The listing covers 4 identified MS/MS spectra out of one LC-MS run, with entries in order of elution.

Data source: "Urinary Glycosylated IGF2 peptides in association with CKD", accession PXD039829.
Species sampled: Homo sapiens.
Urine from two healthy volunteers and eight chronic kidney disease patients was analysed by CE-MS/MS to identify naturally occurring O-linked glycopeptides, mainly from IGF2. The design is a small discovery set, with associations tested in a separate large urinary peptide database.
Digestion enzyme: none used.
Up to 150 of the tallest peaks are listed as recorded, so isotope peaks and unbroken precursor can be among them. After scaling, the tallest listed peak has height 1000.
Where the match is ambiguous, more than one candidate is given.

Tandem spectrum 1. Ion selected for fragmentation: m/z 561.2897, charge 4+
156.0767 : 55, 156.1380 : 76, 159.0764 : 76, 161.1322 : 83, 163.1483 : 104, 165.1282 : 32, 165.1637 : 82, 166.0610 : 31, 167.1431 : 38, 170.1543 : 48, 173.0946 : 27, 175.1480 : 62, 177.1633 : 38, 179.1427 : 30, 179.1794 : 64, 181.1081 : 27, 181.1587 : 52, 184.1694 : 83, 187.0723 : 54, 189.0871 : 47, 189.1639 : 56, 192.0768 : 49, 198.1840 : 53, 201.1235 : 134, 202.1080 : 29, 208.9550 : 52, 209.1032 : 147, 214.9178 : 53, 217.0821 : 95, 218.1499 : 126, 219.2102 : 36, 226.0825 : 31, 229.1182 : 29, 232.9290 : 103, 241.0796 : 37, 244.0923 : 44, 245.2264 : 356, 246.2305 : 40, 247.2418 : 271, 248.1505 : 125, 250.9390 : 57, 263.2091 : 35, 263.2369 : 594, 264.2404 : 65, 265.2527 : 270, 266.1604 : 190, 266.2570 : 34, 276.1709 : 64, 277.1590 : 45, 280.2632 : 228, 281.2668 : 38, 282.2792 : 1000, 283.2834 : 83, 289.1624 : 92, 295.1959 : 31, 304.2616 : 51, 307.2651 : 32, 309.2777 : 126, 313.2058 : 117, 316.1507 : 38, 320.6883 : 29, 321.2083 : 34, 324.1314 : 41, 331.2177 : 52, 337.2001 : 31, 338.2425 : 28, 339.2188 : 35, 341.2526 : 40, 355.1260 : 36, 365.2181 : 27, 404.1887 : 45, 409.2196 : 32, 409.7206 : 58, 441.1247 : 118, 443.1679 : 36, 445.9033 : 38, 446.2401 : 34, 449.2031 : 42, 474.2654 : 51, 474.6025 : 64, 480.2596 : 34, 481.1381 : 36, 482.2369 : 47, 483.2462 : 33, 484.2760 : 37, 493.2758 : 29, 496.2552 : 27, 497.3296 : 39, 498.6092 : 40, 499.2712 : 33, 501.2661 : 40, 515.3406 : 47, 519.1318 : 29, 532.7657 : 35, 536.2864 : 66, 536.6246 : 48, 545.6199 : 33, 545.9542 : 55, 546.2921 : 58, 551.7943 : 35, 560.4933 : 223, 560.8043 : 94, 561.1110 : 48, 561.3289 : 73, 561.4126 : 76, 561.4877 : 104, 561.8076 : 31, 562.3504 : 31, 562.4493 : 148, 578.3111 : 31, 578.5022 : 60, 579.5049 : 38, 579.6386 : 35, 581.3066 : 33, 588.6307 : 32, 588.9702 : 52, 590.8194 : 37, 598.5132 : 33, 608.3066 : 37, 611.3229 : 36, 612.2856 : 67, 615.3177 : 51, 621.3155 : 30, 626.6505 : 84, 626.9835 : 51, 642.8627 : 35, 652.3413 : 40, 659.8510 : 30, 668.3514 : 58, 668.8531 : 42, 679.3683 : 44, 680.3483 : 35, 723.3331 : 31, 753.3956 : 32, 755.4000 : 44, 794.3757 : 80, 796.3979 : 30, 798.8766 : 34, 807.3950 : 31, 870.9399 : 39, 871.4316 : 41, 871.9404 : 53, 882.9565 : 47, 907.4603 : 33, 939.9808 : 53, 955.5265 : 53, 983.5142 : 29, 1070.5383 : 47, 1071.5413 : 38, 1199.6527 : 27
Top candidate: HKSEVAHRFKDLGEENFKA 90%
Mass error: +0.3 ppm
Protein: Albumin (ALB, P02768)
Annotation:
  218.1499 y2
  365.2181 y3
  608.3066 y5
  794.3757 y7
  907.4603 y8
  266.1604 b2
  482.2369 b4
  581.3066 b5
  652.3413 b6
  668.3514 b11^2
  445.9033 b11^3
  753.3956 b13^2
  545.6199 b14^3
  588.6307 b15^3
  626.6505 b16^3
  201.1235 y2-NH3
  248.1505 b2-H2O
  446.2401 b11^3 isotope
  545.9542 b14^3 isotope
  546.2921 b14^3 2nd isotope
  588.9702 b15^3 isotope
  626.9835 b16^3 isotope
  668.8531 b11^2 isotope

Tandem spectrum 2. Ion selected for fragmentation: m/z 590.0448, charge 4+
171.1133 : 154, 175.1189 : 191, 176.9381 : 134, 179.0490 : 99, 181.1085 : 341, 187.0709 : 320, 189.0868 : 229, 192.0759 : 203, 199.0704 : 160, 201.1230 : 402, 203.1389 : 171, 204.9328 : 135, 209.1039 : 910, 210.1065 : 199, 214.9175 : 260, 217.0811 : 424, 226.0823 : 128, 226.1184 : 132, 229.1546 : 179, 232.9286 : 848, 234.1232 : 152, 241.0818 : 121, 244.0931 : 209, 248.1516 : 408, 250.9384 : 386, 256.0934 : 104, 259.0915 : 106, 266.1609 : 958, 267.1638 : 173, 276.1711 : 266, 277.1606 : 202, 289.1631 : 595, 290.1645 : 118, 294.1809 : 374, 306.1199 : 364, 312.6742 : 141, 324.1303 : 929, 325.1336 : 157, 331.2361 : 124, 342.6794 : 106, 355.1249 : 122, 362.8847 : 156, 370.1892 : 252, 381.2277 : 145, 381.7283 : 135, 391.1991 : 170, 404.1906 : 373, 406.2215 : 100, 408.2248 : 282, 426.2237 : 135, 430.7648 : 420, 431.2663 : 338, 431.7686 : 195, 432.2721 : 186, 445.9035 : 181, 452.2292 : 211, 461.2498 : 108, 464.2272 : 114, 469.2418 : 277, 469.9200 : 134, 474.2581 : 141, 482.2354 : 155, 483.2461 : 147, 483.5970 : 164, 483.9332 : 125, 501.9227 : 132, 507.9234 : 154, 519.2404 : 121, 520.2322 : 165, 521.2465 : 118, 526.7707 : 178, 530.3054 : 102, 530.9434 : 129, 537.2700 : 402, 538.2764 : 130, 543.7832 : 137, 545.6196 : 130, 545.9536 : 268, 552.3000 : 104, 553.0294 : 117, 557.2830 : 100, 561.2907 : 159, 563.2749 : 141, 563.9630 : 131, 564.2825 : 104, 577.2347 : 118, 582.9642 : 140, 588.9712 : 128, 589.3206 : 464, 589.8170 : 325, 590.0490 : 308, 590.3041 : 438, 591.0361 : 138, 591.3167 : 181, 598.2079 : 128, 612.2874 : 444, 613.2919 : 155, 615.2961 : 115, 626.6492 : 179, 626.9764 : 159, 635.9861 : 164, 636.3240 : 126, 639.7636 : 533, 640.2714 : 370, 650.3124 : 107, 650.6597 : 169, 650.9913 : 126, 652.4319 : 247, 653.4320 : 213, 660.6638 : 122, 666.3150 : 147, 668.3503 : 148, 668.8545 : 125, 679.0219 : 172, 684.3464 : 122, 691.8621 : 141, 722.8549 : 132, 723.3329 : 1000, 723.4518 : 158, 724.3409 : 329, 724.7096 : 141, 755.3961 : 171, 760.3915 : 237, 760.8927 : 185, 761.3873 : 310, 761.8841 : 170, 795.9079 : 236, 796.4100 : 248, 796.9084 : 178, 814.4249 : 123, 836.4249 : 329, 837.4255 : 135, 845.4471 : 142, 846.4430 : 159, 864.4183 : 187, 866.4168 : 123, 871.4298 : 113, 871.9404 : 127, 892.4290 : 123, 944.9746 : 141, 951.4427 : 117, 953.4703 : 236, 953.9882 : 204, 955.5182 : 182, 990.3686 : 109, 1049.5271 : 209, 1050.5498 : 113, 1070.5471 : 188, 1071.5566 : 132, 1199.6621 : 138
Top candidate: DAHKSEVAHRFKDLGEENFK 99%
Mass error: -2.5 ppm
Protein: Albumin (ALB, P02768)
Annotation:
  294.1809 y2
  408.2248 y3
  537.2700 y4
  666.3150 y5
  723.3329 y6
  836.4249 y7
  951.4427 y8
  691.8621 y11^2
  760.3915 y12^2
  795.9079 y13^2
  530.9434 y13^3
  845.4471 y14^2
  563.9630 y14^3
  953.4703 y16^2
  635.9861 y16^3
  561.2907 y19^4
  187.0709 b2
  324.1303 b3
  452.2292 b4
  761.3873 b13^2
  507.9234 b13^3
  545.6196 b14^3
  846.4430 b15^2
  650.6597 b17^3
  276.1711 y2-H2O
  277.1606 y2-NH3
  391.1991 y3-NH3
  520.2322 y4-NH3
  944.9746 y16-NH3^2
  306.1199 b3-H2O
  521.2465 b5-H2O
  557.2830 b10-H2O^2
  590.0490 parent^4
  432.2721 internal RFK
  482.2354 internal HKSE
  325.1336 b3 isotope
  538.2764 y4 isotope
  590.3041 parent^4 isotope
  636.3240 y16^3 isotope
  650.9913 b17^3 isotope
  724.3409 y6 isotope
  760.8927 y12^2 isotope
  761.8841 b13^2 isotope
  796.4100 y13^2 isotope
  796.9084 y13^2 2nd isotope
  837.4255 y7 isotope

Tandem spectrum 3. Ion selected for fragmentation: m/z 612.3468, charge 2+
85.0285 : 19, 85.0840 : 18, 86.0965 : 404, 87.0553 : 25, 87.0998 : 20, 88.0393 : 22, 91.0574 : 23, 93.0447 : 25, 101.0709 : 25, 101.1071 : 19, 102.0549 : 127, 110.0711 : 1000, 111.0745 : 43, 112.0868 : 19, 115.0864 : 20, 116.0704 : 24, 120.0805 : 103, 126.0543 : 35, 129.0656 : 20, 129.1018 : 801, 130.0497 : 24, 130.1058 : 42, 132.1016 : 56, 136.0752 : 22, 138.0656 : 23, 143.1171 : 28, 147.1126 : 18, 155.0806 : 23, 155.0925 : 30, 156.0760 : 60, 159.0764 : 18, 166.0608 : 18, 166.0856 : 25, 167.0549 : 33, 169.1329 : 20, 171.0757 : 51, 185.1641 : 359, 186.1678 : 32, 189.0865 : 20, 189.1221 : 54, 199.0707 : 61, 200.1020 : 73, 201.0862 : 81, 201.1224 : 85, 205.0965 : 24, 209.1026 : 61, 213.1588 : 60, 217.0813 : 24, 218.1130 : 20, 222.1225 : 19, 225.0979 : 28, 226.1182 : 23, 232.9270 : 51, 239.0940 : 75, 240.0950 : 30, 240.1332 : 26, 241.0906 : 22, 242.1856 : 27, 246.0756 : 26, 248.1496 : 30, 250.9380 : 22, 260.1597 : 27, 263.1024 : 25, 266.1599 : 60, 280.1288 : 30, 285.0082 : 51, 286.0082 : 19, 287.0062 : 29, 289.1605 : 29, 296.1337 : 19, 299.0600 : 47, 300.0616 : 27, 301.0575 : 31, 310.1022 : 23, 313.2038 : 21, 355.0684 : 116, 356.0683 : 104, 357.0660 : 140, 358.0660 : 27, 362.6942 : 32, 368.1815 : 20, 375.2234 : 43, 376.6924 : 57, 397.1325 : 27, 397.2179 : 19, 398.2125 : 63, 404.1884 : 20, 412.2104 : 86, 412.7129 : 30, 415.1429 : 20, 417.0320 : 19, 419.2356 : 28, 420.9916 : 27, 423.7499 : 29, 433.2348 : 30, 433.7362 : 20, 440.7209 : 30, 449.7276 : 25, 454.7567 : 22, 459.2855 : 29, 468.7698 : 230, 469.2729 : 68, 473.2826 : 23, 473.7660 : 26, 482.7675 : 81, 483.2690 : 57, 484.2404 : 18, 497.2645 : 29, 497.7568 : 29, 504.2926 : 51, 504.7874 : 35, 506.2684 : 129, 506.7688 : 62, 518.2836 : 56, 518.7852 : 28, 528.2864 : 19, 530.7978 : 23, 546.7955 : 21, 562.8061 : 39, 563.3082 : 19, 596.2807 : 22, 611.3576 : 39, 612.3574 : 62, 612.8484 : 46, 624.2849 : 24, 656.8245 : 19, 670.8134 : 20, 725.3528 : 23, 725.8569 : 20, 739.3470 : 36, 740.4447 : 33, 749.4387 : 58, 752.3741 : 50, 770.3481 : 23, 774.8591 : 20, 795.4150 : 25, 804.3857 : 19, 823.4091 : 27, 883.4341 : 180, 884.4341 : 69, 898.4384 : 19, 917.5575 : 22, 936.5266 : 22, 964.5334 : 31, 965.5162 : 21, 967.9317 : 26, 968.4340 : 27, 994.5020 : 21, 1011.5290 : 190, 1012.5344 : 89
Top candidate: VIKGARDSHAGL 99%
Mass error: +0.7 ppm
Protein: Secreted and transmembrane protein 1 (SECTM1, Q8WVN6)
Annotation:
  132.1016 y1
  189.1221 y2
  260.1597 y3
  397.2179 y4
  883.4341 y9
  1011.5290 y10
  506.2684 y10^2
  562.8061 y11^2
  213.1588 b2
  740.4447 b7
  964.5334 b9
  482.7675 b9^2
  518.2836 b10^2
  546.7955 b11^2
  994.5020 y10-NH3
  497.2645 y10-H2O^2
  497.7568 y10-NH3^2
  473.7660 b9-H2O^2
  185.1641 a2
  101.0709 internal GA-CO
  129.0656 internal GA
  209.1026 internal HA
  225.0979 internal SH
  242.1856 internal IK
  296.1337 internal SHA
  86.0965 L/I immonium
  88.0393 D immonium
  101.1071 K immonium
  110.0711 H immonium
  112.0868 R-NH3 immonium
  87.0998 L/I immonium isotope
  111.0745 H immonium isotope
  186.1678 a2 isotope
  483.2690 b9^2 isotope
  506.7688 y10^2 isotope
  518.7852 b10^2 isotope
  563.3082 y11^2 isotope
  884.4341 y9 isotope
  1012.5344 y10 isotope

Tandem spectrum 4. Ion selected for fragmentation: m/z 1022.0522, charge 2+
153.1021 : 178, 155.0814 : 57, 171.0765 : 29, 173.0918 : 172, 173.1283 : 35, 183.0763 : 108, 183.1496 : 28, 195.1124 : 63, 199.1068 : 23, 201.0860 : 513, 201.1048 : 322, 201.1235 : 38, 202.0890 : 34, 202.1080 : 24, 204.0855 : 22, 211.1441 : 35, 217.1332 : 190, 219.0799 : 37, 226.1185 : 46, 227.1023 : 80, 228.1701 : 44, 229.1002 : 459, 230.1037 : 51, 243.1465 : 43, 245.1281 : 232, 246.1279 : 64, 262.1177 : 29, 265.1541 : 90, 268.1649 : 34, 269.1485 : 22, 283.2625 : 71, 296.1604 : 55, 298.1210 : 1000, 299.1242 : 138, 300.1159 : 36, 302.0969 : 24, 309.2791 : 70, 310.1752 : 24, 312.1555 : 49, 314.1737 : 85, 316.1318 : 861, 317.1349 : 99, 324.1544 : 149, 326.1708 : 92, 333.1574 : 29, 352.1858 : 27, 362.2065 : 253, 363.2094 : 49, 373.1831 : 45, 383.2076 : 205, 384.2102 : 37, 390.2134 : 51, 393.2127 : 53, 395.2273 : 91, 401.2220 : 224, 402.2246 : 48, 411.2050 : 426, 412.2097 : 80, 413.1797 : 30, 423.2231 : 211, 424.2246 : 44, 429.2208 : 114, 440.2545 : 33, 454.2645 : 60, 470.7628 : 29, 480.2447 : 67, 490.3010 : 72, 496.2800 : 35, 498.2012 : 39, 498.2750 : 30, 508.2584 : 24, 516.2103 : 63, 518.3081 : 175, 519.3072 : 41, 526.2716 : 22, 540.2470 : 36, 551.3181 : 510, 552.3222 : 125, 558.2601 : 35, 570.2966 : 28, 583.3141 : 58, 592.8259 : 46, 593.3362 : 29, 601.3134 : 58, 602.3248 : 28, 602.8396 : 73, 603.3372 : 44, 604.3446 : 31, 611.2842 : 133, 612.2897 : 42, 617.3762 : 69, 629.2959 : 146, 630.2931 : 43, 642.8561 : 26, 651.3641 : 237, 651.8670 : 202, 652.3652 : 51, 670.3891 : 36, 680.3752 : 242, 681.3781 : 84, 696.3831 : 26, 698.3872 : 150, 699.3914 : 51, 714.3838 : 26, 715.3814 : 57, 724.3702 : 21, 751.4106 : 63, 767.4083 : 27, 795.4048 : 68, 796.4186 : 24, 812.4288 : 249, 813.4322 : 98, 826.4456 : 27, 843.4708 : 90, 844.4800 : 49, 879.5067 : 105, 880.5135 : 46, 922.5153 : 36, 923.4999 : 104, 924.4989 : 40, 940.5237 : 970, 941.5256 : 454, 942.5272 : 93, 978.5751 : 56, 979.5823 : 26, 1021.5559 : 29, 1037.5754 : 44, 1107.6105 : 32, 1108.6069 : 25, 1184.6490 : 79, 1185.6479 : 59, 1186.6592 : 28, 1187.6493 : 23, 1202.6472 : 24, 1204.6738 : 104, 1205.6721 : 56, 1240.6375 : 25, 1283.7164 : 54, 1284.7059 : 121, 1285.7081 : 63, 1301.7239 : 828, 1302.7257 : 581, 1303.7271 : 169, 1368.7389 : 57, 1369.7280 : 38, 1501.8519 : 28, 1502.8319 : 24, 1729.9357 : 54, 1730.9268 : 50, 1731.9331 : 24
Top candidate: EAIPMSIPPEVKFNKPFV 99%
Mass error: -0.6 ppm
Protein: Alpha-1-antitrypsin (SERPINA1, P01009)
Annotation:
  265.1541 y2
  362.2065 y3
  490.3010 y4
  751.4106 y6
  879.5067 y7
  978.5751 y8
  1107.6105 y9
  1204.6738 y10
  602.8396 y10^2
  1301.7239 y11
  651.3641 y11^2
  1501.8519 y13
  1729.9357 y15
  201.0860 b2
  314.1737 b3
  629.2959 b6
  1283.7164 y11-H2O
  1284.7059 y11-NH3
  642.8561 y11-NH3^2
  183.0763 b2-H2O
  296.1604 b3-H2O
  393.2127 b4-H2O
  611.2842 b6-H2O
  724.3702 b7-H2O
  173.0918 a2
  298.1210 internal PMS-H2O
  316.1318 internal PMS
  324.1544 internal PPE
  326.1708 internal PEV
  390.2134 internal KFN
  395.2273 internal SIPP
  423.2231 internal PPEV
  454.2645 internal PEVK
  518.3081 internal KFNK
  526.2716 internal PMSIP
  551.3181 internal PPEVK
  698.3872 internal PPEVKF
  202.0890 b2 isotope
  299.1242 internal PMS-H2O isotope
  317.1349 internal PMS isotope
  363.2094 y3 isotope
  424.2246 internal PPEV isotope
  519.3072 internal KFNK isotope
  552.3222 internal PPEVK isotope
  603.3372 y10^2 isotope
  612.2897 b6-H2O isotope
  651.8670 y11^2 isotope
  652.3652 y11^2 2nd isotope
  699.3914 internal PPEVKF isotope
  880.5135 y7 isotope
  979.5823 y8 isotope
  1108.6069 y9 isotope
  1205.6721 y10 isotope
  1285.7081 y11-NH3 isotope
  1302.7257 y11 isotope
  1303.7271 y11 2nd isotope
  1730.9268 y15 isotope
  1731.9331 y15 2nd isotope